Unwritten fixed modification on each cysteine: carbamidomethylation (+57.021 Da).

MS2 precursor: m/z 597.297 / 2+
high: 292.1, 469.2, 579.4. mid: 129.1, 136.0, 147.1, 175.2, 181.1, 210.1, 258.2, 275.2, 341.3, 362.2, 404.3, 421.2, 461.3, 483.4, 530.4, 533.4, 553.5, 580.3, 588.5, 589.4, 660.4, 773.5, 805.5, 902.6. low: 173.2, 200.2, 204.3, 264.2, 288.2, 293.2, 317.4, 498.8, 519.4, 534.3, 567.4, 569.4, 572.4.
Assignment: M[Dioxidation]QELAQVSQK
Assignment confidence: strong
Chemical formula: C48H84N14O19S
Backbone bonds with an ion: 8 of 9
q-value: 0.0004
Stretches of unproven order: M1-Q2
Explained peaks: 147.1 (y1); 275.2 (y2); 362.2 (y3); 461.3 (y4); 589.4 (y5); 660.4 (y6); 773.5 (y7); 902.6 (y8); 292.1 (b2); 421.2 (b3); 534.3 (b4); 129.1 (y1-H2O); 258.2 (y2-NH3); 404.3 (b3-NH3); 136.0 (a1); 264.2 (a2); 588.5 (precursor-H2O(2+))

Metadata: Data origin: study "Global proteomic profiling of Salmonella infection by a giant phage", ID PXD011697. Sampled organism(s): Salmonella phage SPN3US. The protease used was trypsin. Acquisition instrument: Orbitrap Fusion Lumos. Fragments were measured at unit resolution, so match them within 0.5 m/z.